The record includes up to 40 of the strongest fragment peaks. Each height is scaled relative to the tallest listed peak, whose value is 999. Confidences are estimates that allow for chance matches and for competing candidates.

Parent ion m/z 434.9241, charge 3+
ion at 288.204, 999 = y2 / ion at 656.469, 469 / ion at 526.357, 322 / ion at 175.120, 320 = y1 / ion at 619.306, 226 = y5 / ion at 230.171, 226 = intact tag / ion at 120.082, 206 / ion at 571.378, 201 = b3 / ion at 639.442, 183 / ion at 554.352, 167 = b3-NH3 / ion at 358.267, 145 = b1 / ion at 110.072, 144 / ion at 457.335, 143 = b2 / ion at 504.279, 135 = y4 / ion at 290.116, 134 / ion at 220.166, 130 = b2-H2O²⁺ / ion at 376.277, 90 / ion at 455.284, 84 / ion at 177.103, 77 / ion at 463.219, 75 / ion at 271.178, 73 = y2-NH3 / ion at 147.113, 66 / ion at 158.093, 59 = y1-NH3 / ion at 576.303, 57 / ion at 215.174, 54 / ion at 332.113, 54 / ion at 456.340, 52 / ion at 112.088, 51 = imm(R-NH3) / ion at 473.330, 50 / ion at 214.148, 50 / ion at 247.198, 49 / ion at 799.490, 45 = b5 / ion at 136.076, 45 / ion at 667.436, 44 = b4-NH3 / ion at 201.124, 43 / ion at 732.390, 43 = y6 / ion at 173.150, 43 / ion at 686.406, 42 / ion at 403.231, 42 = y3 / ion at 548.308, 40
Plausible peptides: {"[TMT6plex]-KVNIDTDIR": "80%", "K[TMT6plex]VNIDTDIR": "20%"}
The peaks do not settle the modification site.

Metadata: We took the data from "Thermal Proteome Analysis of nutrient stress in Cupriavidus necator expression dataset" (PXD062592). The sample originates from Cupriavidus necator H16. The sample: strain: H16; material: cells. The digest was prepared with trypsin. Which instrument? Q Exactive. Fragments with a clear isotope pattern were recalculated as singly charged ions.